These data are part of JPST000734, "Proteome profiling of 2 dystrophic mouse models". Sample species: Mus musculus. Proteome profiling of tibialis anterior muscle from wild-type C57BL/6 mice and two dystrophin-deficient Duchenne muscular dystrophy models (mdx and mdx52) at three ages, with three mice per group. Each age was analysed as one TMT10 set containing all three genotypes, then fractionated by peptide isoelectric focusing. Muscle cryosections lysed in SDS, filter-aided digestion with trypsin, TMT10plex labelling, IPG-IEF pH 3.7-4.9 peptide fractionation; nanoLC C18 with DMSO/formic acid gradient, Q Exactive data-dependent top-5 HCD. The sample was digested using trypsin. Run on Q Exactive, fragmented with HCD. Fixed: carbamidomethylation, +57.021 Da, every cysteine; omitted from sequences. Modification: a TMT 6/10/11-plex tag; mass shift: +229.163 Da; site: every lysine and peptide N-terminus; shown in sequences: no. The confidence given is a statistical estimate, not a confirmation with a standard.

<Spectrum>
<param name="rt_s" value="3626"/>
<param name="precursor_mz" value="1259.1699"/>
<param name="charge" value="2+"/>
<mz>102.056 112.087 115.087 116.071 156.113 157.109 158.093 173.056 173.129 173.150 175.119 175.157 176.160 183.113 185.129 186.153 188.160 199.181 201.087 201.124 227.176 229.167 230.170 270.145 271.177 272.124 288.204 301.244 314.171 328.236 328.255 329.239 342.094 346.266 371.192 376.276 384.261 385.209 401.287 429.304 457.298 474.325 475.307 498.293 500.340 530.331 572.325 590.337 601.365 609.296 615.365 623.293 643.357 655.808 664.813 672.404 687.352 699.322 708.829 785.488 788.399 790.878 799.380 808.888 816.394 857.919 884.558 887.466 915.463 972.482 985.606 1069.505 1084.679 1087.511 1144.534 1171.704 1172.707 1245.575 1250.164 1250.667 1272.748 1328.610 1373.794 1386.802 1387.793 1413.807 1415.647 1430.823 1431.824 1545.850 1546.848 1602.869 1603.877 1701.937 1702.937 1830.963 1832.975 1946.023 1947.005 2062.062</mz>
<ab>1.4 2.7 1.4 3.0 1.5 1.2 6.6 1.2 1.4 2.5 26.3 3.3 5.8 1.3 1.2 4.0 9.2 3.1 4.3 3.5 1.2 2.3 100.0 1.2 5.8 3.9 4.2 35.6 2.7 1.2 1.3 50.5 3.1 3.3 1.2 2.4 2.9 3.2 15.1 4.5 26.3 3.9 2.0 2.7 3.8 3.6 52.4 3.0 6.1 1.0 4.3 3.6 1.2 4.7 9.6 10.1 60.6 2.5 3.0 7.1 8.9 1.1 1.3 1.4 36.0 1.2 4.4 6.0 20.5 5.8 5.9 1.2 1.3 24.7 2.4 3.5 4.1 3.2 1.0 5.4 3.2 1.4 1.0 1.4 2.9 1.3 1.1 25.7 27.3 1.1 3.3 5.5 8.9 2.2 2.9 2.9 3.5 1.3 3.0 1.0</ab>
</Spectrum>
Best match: VQDDEVGDGTTSVTVLAAELLR [99%]
Mods: only the fixed ones
Precursor error: +3.2 ppm
Bond coverage: 21 of 21
From protein: T-complex protein 1 subunit beta (Cct2, P80314)
Protein positions: 90-111
Species: Mus musculus
Precursor neutral mass: 2516.325 Da
Annotation: 230.170: whole tag, 687.352: b4, 572.325: b3, 329.239: b1, 816.394: b5, 301.244: a1, 1431.824: y14 iso1, 175.119: y1, 457.298: b2, 1430.823: y14, 1087.511: b8, 915.463: b6, 401.287: y3, 672.404: y6, 1603.877: y16 iso1, 788.399: a5, 785.488: y7, 158.093: y1-17, 601.365: y5, 887.466: a6, 985.606: y9, 972.482: b7, 271.177: y2-17, 1602.869: y16, 429.304: a2, 884.558: y8, 201.087: internal AE, 288.204: y2, 1172.707: y11 iso1, 272.124: internal VGD, 530.331: y4, 1171.704: y11, 201.124: internal VT, 1245.575: b10, 385.209: internal LAAE, 1272.748: y12, 199.181: internal LL-28, 1702.937: y17 iso1, 384.261: y3-17, 112.087: immonium R-17, 314.171: internal AEL, 1144.534: b9, 1701.937: y17, 173.129: internal VT-28, 102.056: immonium E, 1328.610: b11-18, 1413.807: y14-17, 1084.679: y10, 183.113: internal VT-18, 1946.023: y19, 185.129: internal LA, 1069.505: b8-18, 157.109: y1-18, 173.056: internal GD, 227.176: internal LL, 1545.850: y15, 1415.647: b12-18, 1373.794: y13, 1250.164: prec-18(2+)